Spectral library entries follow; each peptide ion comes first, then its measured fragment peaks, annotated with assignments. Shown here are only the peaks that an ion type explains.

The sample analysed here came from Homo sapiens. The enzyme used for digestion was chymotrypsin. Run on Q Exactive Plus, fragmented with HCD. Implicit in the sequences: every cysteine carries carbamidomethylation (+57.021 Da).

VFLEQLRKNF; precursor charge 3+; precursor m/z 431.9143
101.072:6 = imm Q
120.081:100 = imm F
166.086:10 = y1
215.139:16 = int. LE-CO
219.149:39 = a2
233.164:24 = int. FL-CO
243.134:9 = int. LE
247.144:7 = b2
261.159:10 = int. FL
403.236:6 = y6^2
458.753:8 = y7-H2O^2
467.759:18 = y7^2
515.790:9 = y8-NH3^2
524.301:49 = y8^2
597.836:28 = y9^2
677.409:9 = y5
788.438:6 = y6-NH3
805.469:22 = y6
934.509:29 = y7
P(correct): 99%

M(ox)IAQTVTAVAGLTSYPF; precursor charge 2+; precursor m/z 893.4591
120.081:3 = imm F
136.076:14 = imm Y
171.113:5 = int. AV
233.132:6 = a2
261.127:6 = b2
263.139:100 = y2
332.164:5 = b3
348.156:6 = int. SYP
426.201:6 = y3
460.223:3 = b4
561.269:2 = b5
642.328:3 = b6-H2O
660.339:3 = b6
814.412:4 = b8-H2O
832.424:5 = b8
913.482:3 = b9-H2O
931.492:5 = b9
1002.529:3 = b10
1041.541:2 = b11-H2O
1059.551:8 = b11
P(correct): 99%

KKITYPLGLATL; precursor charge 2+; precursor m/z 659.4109
132.102:18 = y1
136.076:14 = imm Y
145.097:12 = int. AT-CO
173.092:37 = int. AT
183.149:16 = int. PL-CO
211.144:11 = int. PL
215.139:17 = y2-H2O
233.149:100 = y2
257.197:11 = b2
268.165:17 = int. PLG
286.176:20 = y3-H2O
353.254:12 = b3-NH3
370.281:12 = b3
381.251:14 = int. PLGL
451.279:12 = b8^2
452.286:15 = int. PLGLA
456.280:9 = y5-H2O
471.329:10 = b4
507.820:22 = b9^2
534.338:8 = b10-H2O^2
543.339:25 = b10^2
584.860:12 = b11-H2O^2
593.863:17 = b11^2
616.382:11 = b5-H2O
634.393:46 = b5
650.408:16 = precursor-H2O^2
666.419:14 = y7-H2O
684.430:22 = y7
844.529:14 = b7
901.549:27 = b8
1014.634:43 = b9
1085.671:52 = b10
P(correct): 99%